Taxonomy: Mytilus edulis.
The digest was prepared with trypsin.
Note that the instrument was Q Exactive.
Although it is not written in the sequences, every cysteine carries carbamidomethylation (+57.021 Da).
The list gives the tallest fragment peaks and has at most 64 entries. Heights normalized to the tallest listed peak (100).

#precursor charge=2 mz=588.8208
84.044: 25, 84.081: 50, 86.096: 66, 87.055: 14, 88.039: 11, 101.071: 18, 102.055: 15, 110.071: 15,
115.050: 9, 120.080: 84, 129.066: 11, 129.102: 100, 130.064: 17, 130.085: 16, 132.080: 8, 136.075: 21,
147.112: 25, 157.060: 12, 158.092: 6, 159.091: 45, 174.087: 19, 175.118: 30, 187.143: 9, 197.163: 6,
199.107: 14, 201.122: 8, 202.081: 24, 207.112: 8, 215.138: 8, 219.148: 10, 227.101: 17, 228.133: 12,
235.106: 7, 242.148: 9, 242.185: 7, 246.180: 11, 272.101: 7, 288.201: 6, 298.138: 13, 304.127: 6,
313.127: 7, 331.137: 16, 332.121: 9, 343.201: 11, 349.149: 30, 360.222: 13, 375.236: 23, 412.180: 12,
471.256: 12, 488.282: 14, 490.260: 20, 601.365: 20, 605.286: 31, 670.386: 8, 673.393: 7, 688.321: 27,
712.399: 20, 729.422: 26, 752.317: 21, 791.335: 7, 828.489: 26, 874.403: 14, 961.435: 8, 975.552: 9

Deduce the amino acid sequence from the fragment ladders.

Precursor record: m/z 588.8208 | charge 2+ | neutral mass 1175.627 Da.

Reading the y ions from the C-terminus, with water plus a proton (19.018) as the start:
y1 147.112: +128.094 = K
y2 246.180: +99.068 = V
y3 360.222: +114.042 = N
y4 488.282: +128.060 = Q
y5 601.365: +113.083 = L/I
y6 729.422: +128.057 = Q
y7 828.489: +99.067 = V
y8 975.552: +147.063 = F
Going from the last y ion to the whole peptide (MH+): 201.08 = perhaps N + S (order unknown)

Here is the b series, read from the N-terminus and starting from a proton (1.007):
b2 202.081: +201.074 = perhaps N + S (order unknown)
b3 349.149: +147.068 = F

Together the steps give [gap 201.074]FVQLQNVK, with each open stretch written as its mass. L is written for L/I.

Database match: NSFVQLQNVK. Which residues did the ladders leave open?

NS weighs 201.075, for the gap of 201.074.
Calculated mass 1175.630 Da; observed 1175.627 Da.

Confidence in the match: 99%
Fragment ions:
y(1)-18	129.102
F immonium	120.080
L/I immonium	86.096
K-17 immonium	84.081
b(3)	349.149
y(6)	729.422
y(7)	828.489
Q-17 immonium	84.044
y(1)	147.112
b(2)	202.081
y(6)-17	712.399
y(5)	601.365
a(2)	174.087
Q immonium	101.071
y(1)-17	130.085
b(3)-18	331.137
y(4)	488.282
a(1)	87.055
y(3)	360.222
y(4)-17	471.256
y(2)	246.180
b(3)-17	332.121
y(8)	975.552